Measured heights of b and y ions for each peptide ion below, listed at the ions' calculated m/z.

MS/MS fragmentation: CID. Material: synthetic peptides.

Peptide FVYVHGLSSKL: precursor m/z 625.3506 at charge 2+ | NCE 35
* mz[247.14]=21 = b2
* mz[260.20]=5 = y2
* mz[302.69]=5 = y6 2+
* mz[347.23]=5 = y3
* mz[371.22]=11 = y7 2+
* mz[410.21]=32 = b3
* mz[420.75]=2 = y8 2+
* mz[434.26]=17 = y4
* mz[495.76]=2 = b9 2+
* mz[502.28]=100 = y9 2+
* mz[509.28]=11 = b4
* mz[547.34]=8 = y5
* mz[551.82]=12 = y10 2+
* mz[559.80]=44 = b10 2+
* mz[604.37]=47 = y6
* mz[646.33]=22 = b5
* mz[703.36]=7 = b6
* mz[741.43]=75 = y7
* mz[816.44]=38 = b7
* mz[840.49]=36 = y8
* mz[903.47]=16 = b8
* mz[990.50]=12 = b9
* mz[1003.56]=78 = y9
* mz[1102.63]=1 = y10
* mz[1118.60]=3 = b10

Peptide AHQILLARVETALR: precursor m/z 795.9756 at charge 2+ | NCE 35
* mz[288.20]=3 = y2
* mz[337.16]=48 = b3
* mz[359.24]=4 = y3
* mz[450.25]=26 = b4
* mz[452.28]=5 = b8 2+
* mz[458.27]=1 = y8 2+
* mz[460.29]=79 = y4
* mz[501.81]=4 = b9 2+
* mz[514.81]=4 = y9 2+
* mz[563.33]=29 = b5
* mz[566.34]=9 = b10 2+
* mz[571.36]=10 = y10 2+
* mz[589.33]=14 = y5
* mz[616.86]=13 = b11 2+
* mz[627.90]=9 = y11 2+
* mz[652.38]=21 = b12 2+
* mz[676.41]=27 = b6
* mz[688.40]=36 = y6
* mz[691.93]=30 = y12 2+
* mz[708.92]=16 = b13 2+
* mz[747.45]=29 = b7
* mz[760.46]=16 = y13 2+
* mz[844.50]=9 = y7
* mz[903.55]=18 = b8
* mz[915.54]=8 = y8
* mz[1002.62]=9 = b9
* mz[1028.62]=5 = y9
* mz[1131.66]=100 = b10
* mz[1141.71]=5 = y10
* mz[1232.71]=7 = b11
* mz[1254.79]=3 = y11
* mz[1303.75]=16 = b12
* mz[1382.85]=2 = y12
* mz[1416.83]=59 = b13

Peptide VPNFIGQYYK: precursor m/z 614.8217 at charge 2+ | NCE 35
* mz[197.13]=1 = b2
* mz[310.18]=2 = y2
* mz[311.17]=2 = b3
* mz[458.24]=6 = b4
* mz[473.24]=4 = y3
* mz[516.76]=1 = y8 2+
* mz[565.29]=100 = y9 2+
* mz[571.32]=6 = b5
* mz[601.30]=2 = y4
* mz[658.32]=24 = y5
* mz[756.40]=1 = b7
* mz[771.40]=23 = y6
* mz[918.47]=10 = y7
* mz[919.47]=7 = b8
* mz[1032.51]=19 = y8
* mz[1082.53]=3 = b9
* mz[1129.57]=4 = y9

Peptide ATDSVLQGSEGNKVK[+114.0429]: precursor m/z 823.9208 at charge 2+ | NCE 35
* mz[261.16]=24 = y1
* mz[288.12]=2 = b3
* mz[360.22]=18 = y2
* mz[375.15]=4 = b4
* mz[438.23]=8 = y7 2+
* mz[474.22]=11 = b5
* mz[488.32]=12 = y3
* mz[530.77]=1 = y9 2+
* mz[587.30]=15 = b6
* mz[602.36]=8 = y4
* mz[636.85]=2 = y11 2+
* mz[644.31]=3 = b13 2+
* mz[659.38]=34 = y5
* mz[680.36]=17 = y12 2+
* mz[693.85]=2 = b14 2+
* mz[715.36]=15 = b7
* mz[737.88]=9 = y13 2+
* mz[772.38]=6 = b8
* mz[788.43]=18 = y6
* mz[859.42]=3 = b9
* mz[875.46]=20 = y7
* mz[932.48]=100 = y8
* mz[988.46]=6 = b10
* mz[1045.48]=3 = b11
* mz[1060.54]=25 = y9
* mz[1159.52]=6 = b12
* mz[1173.62]=52 = y10
* mz[1272.69]=3 = y11
* mz[1287.62]=12 = b13
* mz[1359.72]=1 = y12
* mz[1386.69]=64 = b14

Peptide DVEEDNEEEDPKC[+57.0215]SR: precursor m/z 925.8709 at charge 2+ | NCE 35
* mz[422.18]=6 = y3
* mz[588.21]=3 = b5
* mz[632.27]=2 = y10 2+
* mz[647.33]=100 = y5
* mz[689.78]=6 = y11 2+
* mz[754.30]=6 = y12 2+
* mz[762.36]=11 = y6
* mz[818.82]=4 = y13 2+
* mz[831.30]=8 = b7
* mz[868.36]=9 = y14 2+
* mz[891.40]=8 = y7
* mz[960.34]=3 = b8
* mz[1020.44]=5 = y8
* mz[1089.39]=6 = b9
* mz[1149.48]=2 = y9
* mz[1204.41]=25 = b10
* mz[1263.53]=5 = y10
* mz[1378.55]=6 = y11
* mz[1507.60]=2 = y12
* mz[1589.59]=1 = b13

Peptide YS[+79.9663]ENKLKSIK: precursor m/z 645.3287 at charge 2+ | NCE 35
* mz[260.20]=4 = y2
* mz[331.07]=2 = b2
* mz[347.23]=8 = y3
* mz[475.32]=3 = y4
* mz[480.30]=8 = y8 2+
* mz[515.73]=1 = b8 2+
* mz[563.80]=6 = y9 2+
* mz[572.28]=2 = b9 2+
* mz[574.15]=2 = b4
* mz[588.41]=100 = y5
* mz[716.50]=1 = y6
* mz[815.33]=1 = b6
* mz[830.55]=6 = y7
* mz[943.43]=3 = b7
* mz[959.59]=2 = y8
* mz[1143.54]=4 = b9